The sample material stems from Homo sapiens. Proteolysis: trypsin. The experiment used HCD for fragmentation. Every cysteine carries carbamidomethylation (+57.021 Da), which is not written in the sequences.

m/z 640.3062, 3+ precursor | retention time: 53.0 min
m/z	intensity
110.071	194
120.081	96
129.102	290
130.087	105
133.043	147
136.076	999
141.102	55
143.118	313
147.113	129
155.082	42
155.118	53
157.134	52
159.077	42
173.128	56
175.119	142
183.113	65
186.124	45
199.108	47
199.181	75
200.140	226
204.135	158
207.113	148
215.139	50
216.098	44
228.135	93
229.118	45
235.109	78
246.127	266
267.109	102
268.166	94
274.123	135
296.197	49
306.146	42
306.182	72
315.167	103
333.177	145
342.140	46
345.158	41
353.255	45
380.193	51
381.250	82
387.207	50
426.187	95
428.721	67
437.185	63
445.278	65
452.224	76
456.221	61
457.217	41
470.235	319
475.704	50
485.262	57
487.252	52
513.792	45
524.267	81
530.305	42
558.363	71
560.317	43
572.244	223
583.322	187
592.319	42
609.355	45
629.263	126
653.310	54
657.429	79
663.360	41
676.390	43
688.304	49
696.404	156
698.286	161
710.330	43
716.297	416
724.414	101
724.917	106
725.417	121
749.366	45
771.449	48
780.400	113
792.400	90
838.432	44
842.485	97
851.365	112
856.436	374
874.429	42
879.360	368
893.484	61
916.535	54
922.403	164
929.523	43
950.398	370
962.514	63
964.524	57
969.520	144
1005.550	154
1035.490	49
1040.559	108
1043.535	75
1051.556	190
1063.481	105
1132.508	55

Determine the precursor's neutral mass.
The expression (m/z − 1.00728) × 3 evaluates to 1917.897 Da.

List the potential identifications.
ARDNN(+0.98)GSYALCLLHEGK
Confidence: 0.98

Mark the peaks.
{"immonium H": 110.071, "y1-H2O+": 129.102, "y1-NH3+": 130.087, "immonium C(cam)": 133.043, "immonium Y": 136.076, "y1+": 147.113, "y2-H2O+": 186.124, "y2+": 204.135, "YA-CO internal": 207.113, "YA internal": 235.109, "LC-CO internal": 246.127, "HE internal": 267.109, "LC internal": 274.123, "y3-H2O+": 315.167, "y3+": 333.177, "ALC internal": 345.158, "LHE internal": 380.193, "LCL internal": 387.207, "y7++": 428.721, "y4-H2O+": 452.224, "b4+": 457.217, "y4+": 470.235, "b9++": 475.704, "y8++": 485.262, "CLLH internal": 524.267, "b5+": 572.244, "y5+": 583.322, "b6+": 629.263, "a7+": 688.304, "y6+": 696.404, "b7-H2O+": 698.286, "b7+": 716.297, "y7-H2O+": 838.432, "a8+": 851.365, "y7+": 856.436, "b8+": 879.360, "a9+": 922.403, "b9+": 950.398, "y8+": 969.520, "a10+": 1035.490, "y9+": 1040.559, "b10+": 1063.481}

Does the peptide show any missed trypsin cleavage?
The chain stayed uncut after R2, which makes 1.

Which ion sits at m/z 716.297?
The peak at m/z 716.297 comes from b7+, that is, the first 7 residues (ARDNNGS), charge 1+.

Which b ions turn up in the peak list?
b4, b5, b6, b7, b8, b9 and b10.